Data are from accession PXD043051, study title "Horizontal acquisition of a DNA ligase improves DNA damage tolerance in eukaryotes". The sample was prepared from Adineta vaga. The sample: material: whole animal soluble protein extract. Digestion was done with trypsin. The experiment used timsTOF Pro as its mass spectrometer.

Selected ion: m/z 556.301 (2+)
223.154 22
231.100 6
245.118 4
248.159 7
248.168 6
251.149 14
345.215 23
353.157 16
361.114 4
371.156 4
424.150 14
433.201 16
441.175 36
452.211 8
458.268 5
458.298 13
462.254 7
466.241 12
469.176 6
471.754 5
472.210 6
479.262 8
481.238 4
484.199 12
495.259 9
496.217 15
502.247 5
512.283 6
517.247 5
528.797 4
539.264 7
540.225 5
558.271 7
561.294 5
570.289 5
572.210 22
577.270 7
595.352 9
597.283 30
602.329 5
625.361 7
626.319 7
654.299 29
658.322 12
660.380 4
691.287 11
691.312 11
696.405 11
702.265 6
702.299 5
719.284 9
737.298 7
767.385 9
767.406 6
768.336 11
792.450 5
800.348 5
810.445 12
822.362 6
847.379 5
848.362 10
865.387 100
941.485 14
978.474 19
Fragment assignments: 248.159: y2 +TK | 345.215: y3 +P | 458.298: y4 +I | 595.352: y5 +H | 696.405: y6 +T | 810.445: y7 +N | 941.485: y8 +M | 517.247: b5 | 654.299: b6 +H | 767.385: b7 +I | 792.450: y7-H2O
Match: GLMNTHIPTK [0.99]
Elemental formula: C48H82N14O14S
Monoisotopic mass: 1110.5856 Da
Backbone bonds with an ion: 7 of 9
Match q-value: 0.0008
Measured neutral mass: 1110.587 Da
Specificity: one end was not made by the enzyme
Order not fixed by the main ion series: G1-L2, T9-K10